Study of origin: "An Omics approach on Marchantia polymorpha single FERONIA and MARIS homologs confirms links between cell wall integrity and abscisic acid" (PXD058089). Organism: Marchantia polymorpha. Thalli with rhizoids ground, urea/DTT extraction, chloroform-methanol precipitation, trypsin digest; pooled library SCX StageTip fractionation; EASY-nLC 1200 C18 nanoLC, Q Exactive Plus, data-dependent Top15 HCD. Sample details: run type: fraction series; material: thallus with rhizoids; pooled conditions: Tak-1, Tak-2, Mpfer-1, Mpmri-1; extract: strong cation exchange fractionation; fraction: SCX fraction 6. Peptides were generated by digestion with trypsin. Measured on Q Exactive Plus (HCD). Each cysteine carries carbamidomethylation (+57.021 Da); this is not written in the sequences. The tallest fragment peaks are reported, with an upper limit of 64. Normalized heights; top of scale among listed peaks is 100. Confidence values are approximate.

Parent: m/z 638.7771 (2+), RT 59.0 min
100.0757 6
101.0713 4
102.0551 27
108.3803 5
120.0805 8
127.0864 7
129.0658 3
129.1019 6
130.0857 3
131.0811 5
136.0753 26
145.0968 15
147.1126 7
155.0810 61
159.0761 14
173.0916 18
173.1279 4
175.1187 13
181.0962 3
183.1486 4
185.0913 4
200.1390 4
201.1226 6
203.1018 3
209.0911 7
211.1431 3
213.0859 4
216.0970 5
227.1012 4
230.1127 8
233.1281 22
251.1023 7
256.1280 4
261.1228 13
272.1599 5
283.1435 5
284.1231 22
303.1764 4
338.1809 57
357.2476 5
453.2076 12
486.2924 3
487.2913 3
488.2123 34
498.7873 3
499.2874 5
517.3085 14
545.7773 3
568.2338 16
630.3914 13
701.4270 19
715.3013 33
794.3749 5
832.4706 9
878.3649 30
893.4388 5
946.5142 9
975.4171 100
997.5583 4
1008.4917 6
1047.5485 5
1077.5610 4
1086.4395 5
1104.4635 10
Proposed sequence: ATEPYFDDYR [0.99]
Error: -0.9 ppm; Intensity explained: 68%; Backbone bonds with an ion: 8 of 9; Protein match: Methyltransferase domain-containing protein (AXG93_2817s1200, A0A176W4D4); Position in protein: 331-340; Taxon: Marchantia polymorpha; Measured neutral mass: 1275.540 Da
Fragment assignments: 175.12 y1 | 338.18 y2 | 453.21 y3 | 568.23 y4 | 715.30 y5 | 878.36 y6 | 975.42 y7 | 488.21 y7^2 | 1104.46 y8 | 173.09 b2 | 1086.44 y8-H2O | 155.08 b2-H2O | 284.12 b3-H2O | 145.10 a2 | 209.09 int. EP-H2O | 227.10 int. EP | 233.13 int. PY-CO | 261.12 int. PY | 102.06 E immonium | 120.08 F immonium | 136.08 Y immonium
Another precursor seems to contribute: TVAIVGGDVYQR (2+, m/z 639.35): 201.12 b2 | 272.16 b3 | 303.18 y2 | 794.37 y7 | 893.44 y8 | 1077.56 y10